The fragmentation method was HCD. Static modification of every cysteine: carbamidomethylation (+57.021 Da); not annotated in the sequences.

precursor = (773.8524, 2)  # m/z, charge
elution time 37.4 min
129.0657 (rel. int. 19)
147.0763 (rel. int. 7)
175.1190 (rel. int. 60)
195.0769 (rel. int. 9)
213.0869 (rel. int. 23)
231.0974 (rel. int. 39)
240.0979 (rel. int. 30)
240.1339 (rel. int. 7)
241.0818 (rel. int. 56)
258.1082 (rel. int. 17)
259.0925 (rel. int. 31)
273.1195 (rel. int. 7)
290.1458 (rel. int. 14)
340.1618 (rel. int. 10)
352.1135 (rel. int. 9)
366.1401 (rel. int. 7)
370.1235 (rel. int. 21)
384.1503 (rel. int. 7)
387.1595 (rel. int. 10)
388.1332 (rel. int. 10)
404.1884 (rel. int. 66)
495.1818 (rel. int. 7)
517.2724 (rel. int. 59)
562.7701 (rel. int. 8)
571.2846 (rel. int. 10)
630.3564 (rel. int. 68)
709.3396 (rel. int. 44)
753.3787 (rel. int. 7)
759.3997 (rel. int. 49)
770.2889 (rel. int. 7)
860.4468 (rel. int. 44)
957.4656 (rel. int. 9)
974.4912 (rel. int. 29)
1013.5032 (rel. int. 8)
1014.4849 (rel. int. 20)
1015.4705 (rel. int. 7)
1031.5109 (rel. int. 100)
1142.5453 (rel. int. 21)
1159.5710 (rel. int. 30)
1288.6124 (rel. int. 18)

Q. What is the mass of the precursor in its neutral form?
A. M = (m/z − 1.00728) × 2 = 1545.690 Da.

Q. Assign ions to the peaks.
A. 175.12 y1; 231.10 a2; 240.10 int. EQ-H2O; 241.08 b2-H2O; 258.11 int. EQ; 259.09 b2; 273.12 y2-NH3; 290.15 y2; 370.12 b3-H2O; 387.16 y3-NH3; 388.13 b3; 404.19 y3; 517.27 y4; 571.28 y10-H2O^2; 630.36 y5; 759.40 y6; 770.29 b7-H2O; 860.45 y7; 957.47 y8-NH3; 974.49 y8; 1013.50 y9-H2O; 1014.48 y9-NH3; 1031.51 y9; 1142.55 y10-NH3; 1159.57 y10; 1288.61 y11

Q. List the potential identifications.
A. EEEQGNTELINDR
Assignment confidence: 0.99

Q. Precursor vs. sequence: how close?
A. Referenced to the computed m/z of 773.8526, the error is -0.3 ppm.

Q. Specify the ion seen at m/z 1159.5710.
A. The ion observed at m/z 1159.5710 is y10. It represents the last 10 residues (QGNTELINDR), charge 1+.

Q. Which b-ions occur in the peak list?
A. b2 and b3.

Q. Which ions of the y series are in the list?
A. y1, y2, y3, y4, y5, y6, y7, y8, y9, y10 and y11.